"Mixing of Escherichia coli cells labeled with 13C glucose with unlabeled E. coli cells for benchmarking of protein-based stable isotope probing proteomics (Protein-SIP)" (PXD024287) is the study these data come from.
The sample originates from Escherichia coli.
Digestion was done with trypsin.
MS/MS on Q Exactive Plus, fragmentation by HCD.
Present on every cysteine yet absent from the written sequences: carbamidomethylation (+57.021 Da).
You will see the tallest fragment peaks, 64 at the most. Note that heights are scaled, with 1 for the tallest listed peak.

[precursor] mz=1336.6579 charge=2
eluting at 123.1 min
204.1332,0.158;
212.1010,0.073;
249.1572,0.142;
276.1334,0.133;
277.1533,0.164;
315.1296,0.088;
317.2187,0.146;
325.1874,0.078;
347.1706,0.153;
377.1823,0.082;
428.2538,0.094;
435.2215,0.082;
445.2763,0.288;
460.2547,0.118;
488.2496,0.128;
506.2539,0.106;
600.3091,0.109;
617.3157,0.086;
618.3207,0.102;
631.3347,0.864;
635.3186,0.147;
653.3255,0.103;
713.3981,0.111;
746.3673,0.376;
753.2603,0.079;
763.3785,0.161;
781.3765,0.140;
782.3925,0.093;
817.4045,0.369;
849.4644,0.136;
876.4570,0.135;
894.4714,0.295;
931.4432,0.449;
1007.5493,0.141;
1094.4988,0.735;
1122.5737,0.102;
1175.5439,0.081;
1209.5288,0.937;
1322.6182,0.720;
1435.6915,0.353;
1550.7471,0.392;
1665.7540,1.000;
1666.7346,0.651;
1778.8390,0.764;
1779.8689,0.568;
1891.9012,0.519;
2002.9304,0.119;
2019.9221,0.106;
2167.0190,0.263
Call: YLGTAFQLIDDLLDYNADGEQLGK
Estimated probability: 0.99
Modified residues: none
Molecular formula: C120H182N28O41
Calculated mass: 2671.3017 Da
Precursor error: -0.2 ppm
Intensity explained: 83%
From protein: Octaprenyl diphosphate synthase (ispB, P0AD57)
Position in protein: 202-225
Taxon: Escherichia coli
Neutral mass: 2671.301 Da
Ions assigned:
m/z 204.1332: y2
m/z 317.2187: y3
m/z 445.2763: y4
m/z 631.3347: y6
m/z 746.3673: y7
m/z 817.4045: y8
m/z 931.4432: y9
m/z 1094.4988: y10
m/z 1209.5288: y11
m/z 1322.6182: y12
m/z 1435.6915: y13
m/z 1550.7471: y14
m/z 1665.7540: y15
m/z 1778.8390: y16
m/z 1891.9012: y17
m/z 2167.0190: y19
m/z 277.1533: b2
m/z 435.2215: b4
m/z 506.2539: b5
m/z 653.3255: b6
m/z 781.3765: b7
m/z 894.4714: b8
m/z 1007.5493: b9
m/z 1122.5737: b10
m/z 428.2538: y4-17
m/z 2002.9304: y18-17
m/z 488.2496: b5-18
m/z 635.3186: b6-18
m/z 763.3785: b7-18
m/z 876.4570: b8-18
m/z 249.1572: a2
m/z 276.1334: FQ internal
m/z 315.1296: GEQ internal
m/z 347.1706: AFQ internal
m/z 377.1823: GTAF internal
m/z 460.2547: AFQL internal